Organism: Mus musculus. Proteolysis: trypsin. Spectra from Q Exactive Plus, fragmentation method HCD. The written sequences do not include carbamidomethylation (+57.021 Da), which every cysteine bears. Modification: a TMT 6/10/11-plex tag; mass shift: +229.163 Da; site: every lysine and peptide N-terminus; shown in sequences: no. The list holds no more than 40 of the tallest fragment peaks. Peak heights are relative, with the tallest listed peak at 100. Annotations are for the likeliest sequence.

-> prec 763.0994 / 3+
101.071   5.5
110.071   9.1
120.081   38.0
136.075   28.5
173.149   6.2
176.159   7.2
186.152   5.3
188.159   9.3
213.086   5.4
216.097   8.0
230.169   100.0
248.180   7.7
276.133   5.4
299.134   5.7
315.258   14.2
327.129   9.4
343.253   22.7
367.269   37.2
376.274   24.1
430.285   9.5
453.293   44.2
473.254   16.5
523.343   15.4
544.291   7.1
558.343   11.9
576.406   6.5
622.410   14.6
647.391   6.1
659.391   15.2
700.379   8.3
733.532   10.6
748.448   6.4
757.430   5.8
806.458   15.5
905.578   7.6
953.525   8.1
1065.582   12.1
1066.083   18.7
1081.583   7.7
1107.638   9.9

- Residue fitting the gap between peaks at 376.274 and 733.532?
  That is a gap of 357.258, so it matches lysine (K) with a TMT 6/10/11-plex tag (residue mass 357.258).

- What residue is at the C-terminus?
  K, that is, lysine.

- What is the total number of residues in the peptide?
  Length: 14 residues.

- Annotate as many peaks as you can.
  101.07 = imm Q, 120.08 = imm F, 216.10 = internal SQ, 230.17 = intact tag, 276.13 = internal FQ, 315.26 = a1, 343.25 = b1, 367.27 = y2^2, 376.27 = y1, 430.29 = b2, 453.29 = y4^2, 558.34 = b3, 659.39 = b4, 733.53 = y2, 757.43 = precursor-NH3^3, 806.46 = b5, 905.58 = y4, 953.53 = b6, 1081.58 = b7, 1107.64 = y6

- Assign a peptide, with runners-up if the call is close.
  LSQTFFQVSDGDKK, probability 99%